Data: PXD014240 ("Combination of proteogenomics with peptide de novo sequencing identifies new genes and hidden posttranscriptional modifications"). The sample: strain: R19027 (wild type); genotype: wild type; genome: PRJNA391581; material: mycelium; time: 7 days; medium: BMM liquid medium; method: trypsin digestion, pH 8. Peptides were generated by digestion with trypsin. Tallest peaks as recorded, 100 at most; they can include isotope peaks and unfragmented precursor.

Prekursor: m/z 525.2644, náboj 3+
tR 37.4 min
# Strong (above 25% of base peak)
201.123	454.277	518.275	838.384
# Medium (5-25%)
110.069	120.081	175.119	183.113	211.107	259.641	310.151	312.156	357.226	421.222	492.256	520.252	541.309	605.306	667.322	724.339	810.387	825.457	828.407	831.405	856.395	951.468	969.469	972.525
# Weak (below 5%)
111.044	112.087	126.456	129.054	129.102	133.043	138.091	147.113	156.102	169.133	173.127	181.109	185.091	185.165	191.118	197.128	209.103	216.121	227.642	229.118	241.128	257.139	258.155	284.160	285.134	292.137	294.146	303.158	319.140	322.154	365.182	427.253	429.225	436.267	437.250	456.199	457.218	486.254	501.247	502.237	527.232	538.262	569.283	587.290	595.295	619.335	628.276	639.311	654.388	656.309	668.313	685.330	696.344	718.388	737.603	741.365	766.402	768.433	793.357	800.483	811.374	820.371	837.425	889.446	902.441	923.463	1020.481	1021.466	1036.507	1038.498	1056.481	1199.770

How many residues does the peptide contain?
It contains 14 residues.

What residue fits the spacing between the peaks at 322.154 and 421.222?
Observed 99.068, residue mass 99.068, matched to valine (V).

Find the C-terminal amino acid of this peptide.
Arginine (R).

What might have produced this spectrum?
EVTAHFGNLSPVM[+15.9949]R
Confidence: almost certain
Also possible: nothing close

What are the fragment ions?
- 175.119: y(1)
- 322.154: y(2)
- 421.222: y(3)
- 518.275: y(4)
- 259.641: y(4)^2+
- 605.306: y(5)
- 303.158: y(5)^2+
- 718.388: y(6)
- 889.446: y(8)
- 587.290: y(10)^2+
- 229.118: b(2)
- 538.262: b(5)
- 685.330: b(6)
- 856.395: b(8)
- 969.469: b(9)
- 258.155: y(2)-64
- 357.226: y(3)-64
- 454.277: y(4)-64
- 501.247: y(4)-17
- 227.642: y(4)-64^2+
- 541.309: y(5)-64
- 654.388: y(6)-64
- 768.433: y(7)-64
- 825.457: y(8)-64
- 972.525: y(9)-64
- 211.107: b(2)-18
- 312.156: b(3)-18
- 520.252: b(5)-18
- 667.322: b(6)-18
- 724.339: b(7)-18
- 838.384: b(8)-18
- 951.468: b(9)-18
- 1038.498: b(10)-18
- 201.123: a(2)
- 169.133: int PV-28
- 181.109: int AH-28
- 185.091: int SP
- 197.128: int PV
- 209.103: int AH
- 257.139: int HF-28
- 284.160: int SPV
- 285.134: int HF
- 292.137: int TAH-18
- 310.151: int TAH
- 319.140: int FGN
- 456.199: int HFGN
- 457.218: int TAHF
- 110.069: immonium H
- 112.087: immonium R-17
- 120.081: immonium F